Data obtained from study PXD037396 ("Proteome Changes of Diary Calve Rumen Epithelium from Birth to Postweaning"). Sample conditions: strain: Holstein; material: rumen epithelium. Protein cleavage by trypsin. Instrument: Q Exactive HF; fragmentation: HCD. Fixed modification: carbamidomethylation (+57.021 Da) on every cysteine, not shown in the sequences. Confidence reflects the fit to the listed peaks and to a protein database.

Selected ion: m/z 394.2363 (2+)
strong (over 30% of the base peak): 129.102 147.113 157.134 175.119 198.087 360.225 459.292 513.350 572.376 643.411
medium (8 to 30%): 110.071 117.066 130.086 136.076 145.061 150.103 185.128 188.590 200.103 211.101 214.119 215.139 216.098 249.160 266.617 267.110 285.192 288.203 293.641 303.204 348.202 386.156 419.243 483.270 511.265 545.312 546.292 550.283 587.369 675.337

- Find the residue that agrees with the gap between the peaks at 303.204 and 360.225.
  Difference 57.021, in line with glycine (G) (residue mass 57.021).

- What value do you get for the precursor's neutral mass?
  Multiplying (m/z − 1.00728) by 2 gives a neutral mass of 786.458 Da.

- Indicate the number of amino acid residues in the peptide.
  Number of residues: 9.

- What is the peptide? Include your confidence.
  GSAIVGGVK (confidence 0.99)

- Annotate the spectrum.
  117.066	a2
129.102	y1-H2O
130.086	y1-NH3
145.061	b2
147.113	y1
157.134	AI-CO internal
185.128	AI internal
198.087	b3-H2O
214.119	VGG internal
216.098	b3
285.192	y3-H2O
303.204	y3
360.225	y4
459.292	y5
572.376	y6
643.411	y7

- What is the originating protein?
  KRT4 protein (KRT4, A4IFP2), residues 18 to 26.

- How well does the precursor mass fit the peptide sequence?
  The expected m/z is 394.2373, making the error -2.4 ppm.

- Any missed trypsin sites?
  Missed sites: 0.